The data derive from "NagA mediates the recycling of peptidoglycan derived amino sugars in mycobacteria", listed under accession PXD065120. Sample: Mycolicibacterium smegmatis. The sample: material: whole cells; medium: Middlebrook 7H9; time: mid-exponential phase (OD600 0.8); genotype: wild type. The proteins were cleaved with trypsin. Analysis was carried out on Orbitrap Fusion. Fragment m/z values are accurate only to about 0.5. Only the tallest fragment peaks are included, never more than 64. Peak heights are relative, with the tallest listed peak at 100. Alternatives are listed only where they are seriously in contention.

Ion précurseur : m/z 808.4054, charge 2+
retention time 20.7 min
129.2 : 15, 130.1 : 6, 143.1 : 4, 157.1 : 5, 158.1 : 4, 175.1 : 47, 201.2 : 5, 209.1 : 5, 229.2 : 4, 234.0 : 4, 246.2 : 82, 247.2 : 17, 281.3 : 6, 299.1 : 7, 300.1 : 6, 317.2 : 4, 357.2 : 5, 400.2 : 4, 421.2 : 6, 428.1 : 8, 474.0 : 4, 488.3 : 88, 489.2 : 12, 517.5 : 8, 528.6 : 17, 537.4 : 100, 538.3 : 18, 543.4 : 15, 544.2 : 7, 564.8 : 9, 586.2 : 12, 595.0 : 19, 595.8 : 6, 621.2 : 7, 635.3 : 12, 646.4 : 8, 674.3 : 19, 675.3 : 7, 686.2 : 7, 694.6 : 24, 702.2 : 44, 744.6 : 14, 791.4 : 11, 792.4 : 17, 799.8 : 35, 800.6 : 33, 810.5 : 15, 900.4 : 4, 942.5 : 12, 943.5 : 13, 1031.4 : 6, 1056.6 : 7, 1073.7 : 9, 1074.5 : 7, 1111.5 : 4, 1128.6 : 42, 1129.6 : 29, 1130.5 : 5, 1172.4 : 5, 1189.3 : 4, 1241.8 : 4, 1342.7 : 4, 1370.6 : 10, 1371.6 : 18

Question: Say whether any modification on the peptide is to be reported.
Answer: No reportable modification.

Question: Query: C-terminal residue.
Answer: Arginine, R.

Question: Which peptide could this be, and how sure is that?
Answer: KAVEDQRDADLEAR
Confidence: 99%

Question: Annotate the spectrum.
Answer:
- y9++, 537.4
- y4, 488.3
- y2, 246.2
- y1, 175.1
- b10, 1128.6
- p-H2O++, 799.8
- b10 13C, 1129.6
- y6, 674.3
- y10++, 595.0
- b7-NH3, 810.5
- b5, 543.4
- y13++, 744.6
- b8, 942.5
- y4 13C, 489.2
- b12, 1370.6
- b10++, 564.8
- y9, 1073.7
- b3, 299.1
- y9-NH3, 1056.6
- y9 13C, 1074.5
- y6 13C, 675.3
- b3-H2O, 281.3
- y3-H2O, 357.2
- y1-H2O, 157.1
- b11, 1241.8
- b10-NH3, 1111.5
- y2-NH3, 229.2
- a12, 1342.7

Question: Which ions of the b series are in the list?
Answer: b3, b5, b8, b10, b11 and b12.

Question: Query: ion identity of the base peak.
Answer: Peak at m/z 537.4, assigned y9++: the last 9 residues (QRDADLEAR), charge 2+.

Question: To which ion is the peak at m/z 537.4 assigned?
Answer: What appears at m/z 537.4 is y9++, namely the last 9 residues (QRDADLEAR), charge 2+.

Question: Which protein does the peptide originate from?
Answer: DNA-directed RNA polymerase subunit beta' (rpoC, A0QS66), residues 160 to 173.